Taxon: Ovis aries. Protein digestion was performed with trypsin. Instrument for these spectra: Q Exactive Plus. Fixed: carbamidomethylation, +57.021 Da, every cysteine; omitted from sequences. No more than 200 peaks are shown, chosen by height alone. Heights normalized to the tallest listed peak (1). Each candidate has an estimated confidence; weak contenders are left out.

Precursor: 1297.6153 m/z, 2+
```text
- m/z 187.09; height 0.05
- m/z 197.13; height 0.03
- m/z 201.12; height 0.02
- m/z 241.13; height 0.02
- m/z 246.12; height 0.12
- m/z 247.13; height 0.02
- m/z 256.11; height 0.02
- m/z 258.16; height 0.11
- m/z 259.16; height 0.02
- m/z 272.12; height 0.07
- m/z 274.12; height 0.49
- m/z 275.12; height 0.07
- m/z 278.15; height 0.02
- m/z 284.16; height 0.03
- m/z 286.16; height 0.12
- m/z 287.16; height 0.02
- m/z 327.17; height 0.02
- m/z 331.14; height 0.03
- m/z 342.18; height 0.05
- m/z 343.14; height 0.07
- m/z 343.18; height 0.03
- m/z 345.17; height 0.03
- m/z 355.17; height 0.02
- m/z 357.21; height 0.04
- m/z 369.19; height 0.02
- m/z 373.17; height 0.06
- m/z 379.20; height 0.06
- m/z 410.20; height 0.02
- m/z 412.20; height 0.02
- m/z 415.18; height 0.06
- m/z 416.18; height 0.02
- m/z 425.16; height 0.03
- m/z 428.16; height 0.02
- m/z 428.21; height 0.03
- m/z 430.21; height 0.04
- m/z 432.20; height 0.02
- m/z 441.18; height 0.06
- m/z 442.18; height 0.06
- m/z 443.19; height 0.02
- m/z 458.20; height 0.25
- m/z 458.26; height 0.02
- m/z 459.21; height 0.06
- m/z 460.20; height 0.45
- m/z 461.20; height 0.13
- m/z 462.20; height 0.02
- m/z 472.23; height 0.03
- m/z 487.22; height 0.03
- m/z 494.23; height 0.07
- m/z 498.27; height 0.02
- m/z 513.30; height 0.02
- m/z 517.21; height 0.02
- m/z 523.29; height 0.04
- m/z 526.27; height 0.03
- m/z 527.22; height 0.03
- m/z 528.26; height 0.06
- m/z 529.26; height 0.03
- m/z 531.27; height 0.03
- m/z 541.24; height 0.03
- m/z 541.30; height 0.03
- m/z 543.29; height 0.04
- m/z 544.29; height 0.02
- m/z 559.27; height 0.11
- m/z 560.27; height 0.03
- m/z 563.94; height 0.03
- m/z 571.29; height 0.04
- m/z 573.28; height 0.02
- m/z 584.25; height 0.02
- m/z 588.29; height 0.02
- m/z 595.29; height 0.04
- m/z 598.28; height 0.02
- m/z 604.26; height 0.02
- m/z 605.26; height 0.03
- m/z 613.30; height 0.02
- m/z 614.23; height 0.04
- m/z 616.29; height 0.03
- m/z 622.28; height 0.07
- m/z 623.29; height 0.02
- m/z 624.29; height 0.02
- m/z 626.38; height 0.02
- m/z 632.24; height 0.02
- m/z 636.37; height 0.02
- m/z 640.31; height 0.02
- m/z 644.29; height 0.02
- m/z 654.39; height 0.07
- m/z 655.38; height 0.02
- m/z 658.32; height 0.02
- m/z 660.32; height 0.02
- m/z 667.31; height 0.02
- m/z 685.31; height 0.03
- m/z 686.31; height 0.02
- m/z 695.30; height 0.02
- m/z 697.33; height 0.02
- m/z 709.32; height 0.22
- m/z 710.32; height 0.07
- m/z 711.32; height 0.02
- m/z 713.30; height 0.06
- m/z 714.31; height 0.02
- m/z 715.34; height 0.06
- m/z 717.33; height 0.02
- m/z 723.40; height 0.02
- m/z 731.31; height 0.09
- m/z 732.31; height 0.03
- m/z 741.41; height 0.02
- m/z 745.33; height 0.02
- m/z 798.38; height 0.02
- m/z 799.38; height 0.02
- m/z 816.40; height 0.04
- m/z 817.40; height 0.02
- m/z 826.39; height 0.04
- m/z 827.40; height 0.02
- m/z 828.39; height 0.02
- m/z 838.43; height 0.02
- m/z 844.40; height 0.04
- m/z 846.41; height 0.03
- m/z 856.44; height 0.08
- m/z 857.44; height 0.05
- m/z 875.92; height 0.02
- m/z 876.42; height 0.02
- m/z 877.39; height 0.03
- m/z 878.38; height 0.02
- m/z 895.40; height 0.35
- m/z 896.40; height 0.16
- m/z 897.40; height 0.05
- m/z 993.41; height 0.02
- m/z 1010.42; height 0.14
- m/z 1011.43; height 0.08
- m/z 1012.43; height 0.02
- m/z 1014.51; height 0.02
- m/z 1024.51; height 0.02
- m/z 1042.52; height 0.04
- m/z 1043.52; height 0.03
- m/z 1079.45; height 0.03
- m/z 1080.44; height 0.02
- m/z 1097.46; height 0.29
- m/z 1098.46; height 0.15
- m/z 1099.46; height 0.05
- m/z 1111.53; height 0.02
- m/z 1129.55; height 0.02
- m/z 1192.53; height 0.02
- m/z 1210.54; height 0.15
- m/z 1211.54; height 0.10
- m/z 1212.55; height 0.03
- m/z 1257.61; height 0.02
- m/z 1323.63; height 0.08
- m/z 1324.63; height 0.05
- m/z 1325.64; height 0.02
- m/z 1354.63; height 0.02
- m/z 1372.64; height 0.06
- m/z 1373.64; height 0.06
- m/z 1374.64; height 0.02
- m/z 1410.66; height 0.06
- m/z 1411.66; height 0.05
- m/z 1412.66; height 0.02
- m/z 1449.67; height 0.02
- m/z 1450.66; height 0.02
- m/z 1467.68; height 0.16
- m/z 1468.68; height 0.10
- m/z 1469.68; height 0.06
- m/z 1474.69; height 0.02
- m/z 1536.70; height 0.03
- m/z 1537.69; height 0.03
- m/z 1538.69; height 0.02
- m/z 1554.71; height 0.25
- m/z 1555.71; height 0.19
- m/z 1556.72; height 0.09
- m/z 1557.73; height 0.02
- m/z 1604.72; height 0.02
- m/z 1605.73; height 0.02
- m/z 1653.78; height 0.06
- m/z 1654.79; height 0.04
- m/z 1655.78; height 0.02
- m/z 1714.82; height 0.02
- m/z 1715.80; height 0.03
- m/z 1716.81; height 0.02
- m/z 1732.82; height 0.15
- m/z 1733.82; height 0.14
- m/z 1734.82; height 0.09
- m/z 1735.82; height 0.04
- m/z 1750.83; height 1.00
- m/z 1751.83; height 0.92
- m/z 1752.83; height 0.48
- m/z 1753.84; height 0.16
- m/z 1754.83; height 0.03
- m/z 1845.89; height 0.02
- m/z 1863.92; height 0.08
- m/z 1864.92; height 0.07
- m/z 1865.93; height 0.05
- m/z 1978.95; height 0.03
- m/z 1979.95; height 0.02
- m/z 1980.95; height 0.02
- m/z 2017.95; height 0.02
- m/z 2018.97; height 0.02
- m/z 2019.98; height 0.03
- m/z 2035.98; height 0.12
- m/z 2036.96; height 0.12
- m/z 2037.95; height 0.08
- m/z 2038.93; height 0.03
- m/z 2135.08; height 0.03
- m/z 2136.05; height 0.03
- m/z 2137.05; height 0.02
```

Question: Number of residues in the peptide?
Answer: Length: 23 residues.

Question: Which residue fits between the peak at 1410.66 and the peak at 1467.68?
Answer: It works out to 57.02, which fits glycine (G) (residue mass 57.02).

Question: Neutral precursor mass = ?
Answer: 2593.216 Da, obtained as 2 × (m/z − 1.00728).

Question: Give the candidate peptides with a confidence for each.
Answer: SWWVGDIPVSGSLLSDWSQDTMK
Confidence: 99%

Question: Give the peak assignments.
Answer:
- y2 +MK, 278.15
- y3 +T, 379.20
- y4 +D, 494.23
- y5 +Q, 622.28
- y6 +S, 709.32
- y7 +W, 895.40
- y8 +D, 1010.42
- y9 +S, 1097.46
- y10 +L, 1210.54
- y11 +L, 1323.63
- y12 +S, 1410.66
- y13 +G, 1467.68
- y14 +S, 1554.71
- y15 +V, 1653.78
- y16 +P, 1750.83
- y16++, 875.92
- y17 +I, 1863.92
- y18 +D, 1978.95
- y19 +G, 2035.98
- b2 +SW, 274.12
- b3 +W, 460.20
- b4 +V, 559.27
- b5 +G, 616.29
- b6 +D, 731.31
- b7 +I, 844.40
- y5-NH3, 605.26
- y7-H2O, 877.39
- y9-H2O, 1079.45
- y10-H2O, 1192.53
- y13-H2O, 1449.67
- y14-H2O, 1536.70
- y14-NH3, 1537.69
- y16-H2O, 1732.82
- y17-H2O, 1845.89
- y19-H2O, 2017.95
- b2-H2O, 256.11
- b5-H2O, 598.28
- b6-H2O, 713.30
- b7-H2O, 826.39
- a2, 246.12
- a3, 432.20
- a4, 531.27
- a5, 588.29
- a7, 816.40
- int PV, 197.13
- int SL, 201.12
- int WV-CO, 258.16
- int VGD, 272.12
- int PVS, 284.16
- int WV, 286.16
- int WVG, 343.18
- int SGSL, 345.17
- int WW, 373.17
- int PVSGS, 428.21
- int WVGD, 458.20
- int WWV, 472.23
- int DWSQ, 517.21
- int PVSGSL, 541.30
- a2 isotope, 247.13
- int WV-CO isotope, 259.16
- b2 isotope, 275.12
- int WV isotope, 287.16
- int WVGD isotope, 459.21
- b3 isotope, 461.20
- b3 2nd isotope, 462.20
- b4 isotope, 560.27
- y5 isotope, 623.29
- y6 isotope, 710.32
- y6 2nd isotope, 711.32
- b6-H2O isotope, 714.31
- b6 isotope, 732.31
- a7 isotope, 817.40
- b7-H2O isotope, 827.40
- y16++ isotope, 876.42
- y7 isotope, 896.40
- y7 2nd isotope, 897.40
- y8 isotope, 1011.43
- y8 2nd isotope, 1012.43
- y9-H2O isotope, 1080.44
- y9 isotope, 1098.46
- y9 2nd isotope, 1099.46
- y10 isotope, 1211.54
- y10 2nd isotope, 1212.55
- y11 isotope, 1324.63
- y11 2nd isotope, 1325.64
- y12 isotope, 1411.66
- y12 2nd isotope, 1412.66
- y13 isotope, 1468.68
- y13 2nd isotope, 1469.68
- y14-NH3 isotope, 1538.69
- y14 isotope, 1555.71
- y14 2nd isotope, 1556.72
- y14 3rd isotope, 1557.73
- y15 isotope, 1654.79
- y16-H2O isotope, 1733.82
- y16-H2O 2nd isotope, 1734.82
- y16-H2O 3rd isotope, 1735.82
- y16 isotope, 1751.83
- y16 2nd isotope, 1752.83
- y16 3rd isotope, 1753.84
- y17 isotope, 1864.92
- y17 2nd isotope, 1865.93
- y18 isotope, 1979.95
- y18 2nd isotope, 1980.95
- y19-H2O isotope, 2018.97
- y19-H2O 2nd isotope, 2019.98

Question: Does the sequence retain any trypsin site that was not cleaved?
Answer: No, none.

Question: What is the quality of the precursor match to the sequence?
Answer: We calculate m/z 1297.6152, so the error is +0.1 ppm.

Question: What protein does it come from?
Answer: IZUMO family member 4 (IZUMO4, A0AC11CFB1), residues 39 to 61 (not unique: other genes encoding it, 1).

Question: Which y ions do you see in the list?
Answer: y2, y3, y4, y5, y6, y7, y8, y9, y10, y11, y12, y13, y14, y15, y16, y17, y18 and y19.